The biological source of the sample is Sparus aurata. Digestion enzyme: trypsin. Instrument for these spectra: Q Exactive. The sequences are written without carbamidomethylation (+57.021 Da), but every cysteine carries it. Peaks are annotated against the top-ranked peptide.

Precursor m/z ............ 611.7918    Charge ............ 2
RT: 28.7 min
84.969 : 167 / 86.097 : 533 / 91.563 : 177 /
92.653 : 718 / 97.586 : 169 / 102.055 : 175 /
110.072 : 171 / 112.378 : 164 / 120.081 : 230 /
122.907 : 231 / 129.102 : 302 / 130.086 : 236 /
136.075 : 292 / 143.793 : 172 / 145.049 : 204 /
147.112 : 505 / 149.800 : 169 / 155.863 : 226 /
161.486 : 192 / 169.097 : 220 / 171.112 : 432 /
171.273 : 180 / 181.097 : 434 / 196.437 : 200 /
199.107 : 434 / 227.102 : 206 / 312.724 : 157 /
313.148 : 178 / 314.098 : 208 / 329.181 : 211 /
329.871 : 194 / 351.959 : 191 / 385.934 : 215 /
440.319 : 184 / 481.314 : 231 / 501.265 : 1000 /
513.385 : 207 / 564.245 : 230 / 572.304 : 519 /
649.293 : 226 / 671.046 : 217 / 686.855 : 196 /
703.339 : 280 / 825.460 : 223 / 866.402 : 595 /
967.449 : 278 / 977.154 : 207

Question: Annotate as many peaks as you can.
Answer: y1 = 147.112 | y4 = 501.265 | y5 = 572.304 | y6 = 703.339 | y7 = 866.402 | y8 = 967.449 | y1-H2O = 129.102 | y1-NH3 = 130.086 | internal-PTYMA = 564.245 | immonium E = 102.055 | immonium Y = 136.075

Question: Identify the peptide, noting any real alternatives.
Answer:
1) GTPTYMAPEQK	99%